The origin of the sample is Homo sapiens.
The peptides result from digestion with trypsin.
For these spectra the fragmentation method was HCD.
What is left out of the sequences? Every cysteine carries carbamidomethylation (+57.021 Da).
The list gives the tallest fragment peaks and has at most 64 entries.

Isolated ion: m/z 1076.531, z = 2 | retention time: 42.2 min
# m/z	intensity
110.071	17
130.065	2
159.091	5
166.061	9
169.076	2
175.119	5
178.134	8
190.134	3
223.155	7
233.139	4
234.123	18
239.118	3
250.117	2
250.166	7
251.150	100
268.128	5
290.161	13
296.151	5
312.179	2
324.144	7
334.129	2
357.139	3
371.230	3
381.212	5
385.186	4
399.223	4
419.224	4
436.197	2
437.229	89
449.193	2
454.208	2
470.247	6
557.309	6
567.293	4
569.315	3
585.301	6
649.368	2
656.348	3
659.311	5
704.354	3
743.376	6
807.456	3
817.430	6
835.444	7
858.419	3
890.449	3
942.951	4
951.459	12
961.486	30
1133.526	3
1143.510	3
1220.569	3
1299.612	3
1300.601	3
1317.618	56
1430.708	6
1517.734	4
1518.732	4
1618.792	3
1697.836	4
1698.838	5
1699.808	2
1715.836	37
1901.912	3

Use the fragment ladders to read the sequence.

The precursor at m/z 1076.531, charge 2+, has a neutral mass of 2151.047 Da.

y-ion series, C-terminus onward, starting at 19.018 (water plus a proton):
y1 175.119: +156.101 = R
y2 312.179: +137.060 = H
y4 470.247: +158.068 = a gap that could be A + S, or G + T
y5 569.315: +99.068 = V
y6 656.348: +87.033 = S
y7 743.376: +87.028 = S
y8 890.449: +147.073 = F
y9 961.486: +71.037 = A
y11 1133.526: +172.040 = a gap that could be D + G
y12 1220.569: +87.043 = S
y13 1317.618: +97.049 = P
y14 1430.708: +113.090 = L/I
y15 1517.734: +87.026 = S
y16 1618.792: +101.058 = T
y17 1715.836: +97.044 = P
y18 1901.912: +186.076 = W
From the last y ion to the whole peptide (MH+): 250.14 = a gap that could be H + L/I

b ladder (N-terminus first), start = proton (1.007):
b2 251.150: +250.143 = a gap that could be H + L/I
b3 437.229: +186.079 = W
b? 835.444: +398.215 = a gap of unknown composition

From these steps alone: (250.143 Da)WPTSLPS(172.040 Da)AFSSV(158.068 Da)HR. Any L could be I.

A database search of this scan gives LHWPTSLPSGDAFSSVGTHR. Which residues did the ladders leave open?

250.143: LH, 250.143 by calculation
172.040: GD, 172.048 by calculation
158.068: GT, 158.069 by calculation
Peptide mass: 2151.050 Da (calculated).

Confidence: 99%
Fragment matches: b2 (251.150), b3 (437.229), y13 (1317.618), y17 (1715.836), y9 (961.486), immonium H (110.071), y18^2 (951.459), b7 (835.444), a2 (223.155), int HW (324.144), b7-H2O (817.430), y4 (470.247), y7 (743.376), y14 (1430.708), y1 (175.119), immonium W (159.091), int HW-CO (296.151), y17-H2O+i (1698.838), y13^2 (659.311), int WPT (385.186), y15+i (1518.732), int PTSL (399.223), y15 (1517.734), y18-NH3^2 (942.951), b3-H2O (419.224), b2-H2O (233.139), y17-H2O (1697.836), y11 (1133.526), int PSGD (357.139), b6-H2O (704.354), y12 (1220.569), y16 (1618.792), a7 (807.456), y13-NH3 (1300.601), y13-H2O (1299.612), y18 (1901.912), y8 (890.449), y6 (656.348), y5 (569.315), y17^2 (858.419), y2 (312.179)